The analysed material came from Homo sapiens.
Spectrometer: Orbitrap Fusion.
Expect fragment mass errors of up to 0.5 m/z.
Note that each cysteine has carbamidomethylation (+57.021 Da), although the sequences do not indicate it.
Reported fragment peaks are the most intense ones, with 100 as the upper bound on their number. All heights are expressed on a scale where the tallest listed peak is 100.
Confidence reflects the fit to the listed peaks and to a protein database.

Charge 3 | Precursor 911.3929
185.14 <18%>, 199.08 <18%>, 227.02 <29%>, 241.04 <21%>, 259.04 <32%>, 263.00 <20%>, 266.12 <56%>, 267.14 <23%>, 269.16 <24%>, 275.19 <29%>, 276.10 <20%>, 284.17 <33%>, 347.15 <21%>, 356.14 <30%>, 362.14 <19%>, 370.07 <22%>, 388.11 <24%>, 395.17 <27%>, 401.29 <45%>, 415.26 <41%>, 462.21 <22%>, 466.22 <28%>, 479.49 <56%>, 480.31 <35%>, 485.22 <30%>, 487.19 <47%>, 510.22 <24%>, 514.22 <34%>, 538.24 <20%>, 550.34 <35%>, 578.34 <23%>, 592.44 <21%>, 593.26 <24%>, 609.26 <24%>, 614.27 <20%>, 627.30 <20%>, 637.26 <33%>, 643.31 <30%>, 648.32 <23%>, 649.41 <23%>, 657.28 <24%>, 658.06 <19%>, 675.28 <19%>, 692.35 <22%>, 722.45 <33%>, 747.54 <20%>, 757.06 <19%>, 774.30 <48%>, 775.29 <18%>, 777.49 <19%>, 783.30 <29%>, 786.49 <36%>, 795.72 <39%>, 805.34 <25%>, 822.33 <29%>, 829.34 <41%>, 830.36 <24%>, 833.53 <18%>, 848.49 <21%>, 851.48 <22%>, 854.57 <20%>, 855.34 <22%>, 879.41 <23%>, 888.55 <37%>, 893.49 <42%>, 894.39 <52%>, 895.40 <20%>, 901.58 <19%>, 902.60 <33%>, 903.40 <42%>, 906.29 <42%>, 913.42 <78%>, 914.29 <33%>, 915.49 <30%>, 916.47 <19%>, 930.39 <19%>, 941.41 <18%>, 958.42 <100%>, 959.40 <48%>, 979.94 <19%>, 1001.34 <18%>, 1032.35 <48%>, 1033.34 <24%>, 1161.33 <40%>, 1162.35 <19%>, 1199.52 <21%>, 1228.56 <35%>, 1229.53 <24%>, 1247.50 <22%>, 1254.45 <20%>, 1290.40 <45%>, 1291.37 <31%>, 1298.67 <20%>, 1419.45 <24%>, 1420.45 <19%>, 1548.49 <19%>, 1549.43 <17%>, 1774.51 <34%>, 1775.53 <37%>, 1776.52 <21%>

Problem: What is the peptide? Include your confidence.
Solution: {"K(+8.01)AQLENHEPEEEEEEEMETEEK(+8.01)": "99%"}

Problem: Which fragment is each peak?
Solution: [(284.17, "y2"), (347.15, "b6^2+"), (395.17, "y3-H2O"), (415.26, "b7^2+"), (514.22, "y4"), (578.34, "b5"), (593.26, "b10^2+"), (643.31, "y5"), (648.32, "b11-H2O^2+"), (657.28, "b11^2+"), (675.28, "b6-NH3"), (692.35, "b6"), (774.30, "y6"), (775.29, "y6 13C"), (777.49, "b13-H2O^2+"), (786.49, "b13^2+"), (829.34, "b7"), (830.36, "b7 13C"), (903.40, "y7"), (930.39, "a8"), (941.41, "b8-NH3"), (958.42, "b8"), (959.40, "b8 13C"), (979.94, "b16^2+"), (1032.35, "y8"), (1033.34, "y8 13C"), (1161.33, "y9"), (1162.35, "y9 13C"), (1290.40, "y10"), (1291.37, "y10 13C"), (1298.67, "y21^2+"), (1419.45, "y11"), (1420.45, "y11 13C"), (1548.49, "y12"), (1549.43, "y12 13C"), (1774.51, "y14"), (1775.53, "y14 13C")]

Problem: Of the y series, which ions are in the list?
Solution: y2, y4, y5, y6, y7, y8, y9, y10, y11, y12, y14 and y21.

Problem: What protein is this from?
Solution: RNA polymerase II-associated factor 1 homolog (PAF1, Q8N7H5), residues 368 to 389.